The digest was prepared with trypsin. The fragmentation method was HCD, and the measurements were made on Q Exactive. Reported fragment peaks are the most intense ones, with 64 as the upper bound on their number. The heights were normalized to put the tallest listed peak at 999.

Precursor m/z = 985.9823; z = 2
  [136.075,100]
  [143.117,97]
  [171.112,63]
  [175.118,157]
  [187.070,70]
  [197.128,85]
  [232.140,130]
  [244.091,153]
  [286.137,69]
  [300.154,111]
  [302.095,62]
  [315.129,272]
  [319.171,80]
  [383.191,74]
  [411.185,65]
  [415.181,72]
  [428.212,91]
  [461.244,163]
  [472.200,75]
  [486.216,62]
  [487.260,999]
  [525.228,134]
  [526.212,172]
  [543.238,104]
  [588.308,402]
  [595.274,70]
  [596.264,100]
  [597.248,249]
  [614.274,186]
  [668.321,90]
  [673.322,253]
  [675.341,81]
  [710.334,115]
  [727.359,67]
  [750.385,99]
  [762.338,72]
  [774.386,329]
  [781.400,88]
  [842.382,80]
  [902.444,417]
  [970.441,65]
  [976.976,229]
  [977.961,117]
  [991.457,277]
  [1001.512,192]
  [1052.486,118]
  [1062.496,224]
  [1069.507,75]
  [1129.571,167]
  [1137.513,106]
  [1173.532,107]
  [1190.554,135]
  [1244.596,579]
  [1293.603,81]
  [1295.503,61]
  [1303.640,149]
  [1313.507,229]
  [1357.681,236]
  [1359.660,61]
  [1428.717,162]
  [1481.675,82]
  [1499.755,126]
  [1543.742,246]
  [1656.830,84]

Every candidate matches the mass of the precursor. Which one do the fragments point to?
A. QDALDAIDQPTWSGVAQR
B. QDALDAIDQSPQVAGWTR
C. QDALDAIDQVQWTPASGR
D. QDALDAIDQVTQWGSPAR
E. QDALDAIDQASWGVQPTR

C
Ion types: b and y; matched: 16 for A, 16 for B, 23 for C, 19 for D and 16 for E.

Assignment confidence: secure, 99%
Peak assignments: 175.118 -> y1 | 187.070 -> int DA | 232.140 -> y2 | 244.091 -> b2 | 300.154 -> int DAL | 315.129 -> b3 | 319.171 -> y3 | 411.185 -> b4-NH3 | 415.181 -> int DALD | 428.212 -> b4 | 487.260 -> y5 | 525.228 -> b5-H2O | 526.212 -> b5-NH3 | 543.238 -> b5 | 588.308 -> y6 | 596.264 -> b6-H2O | 597.248 -> b6-NH3 | 614.274 -> b6 | 710.334 -> b7-NH3 | 727.359 -> b7 | 774.386 -> y7 | 842.382 -> b8 | 902.444 -> y8 | 970.441 -> b9 | 976.976 -> precursor-H2O 2+ | 1001.512 -> y9 | 1052.486 -> b10-NH3 | 1069.507 -> b10 | 1129.571 -> y10 | 1244.596 -> y11 | 1357.681 -> y12 | 1428.717 -> y13 | 1543.742 -> y14 | 1656.830 -> y15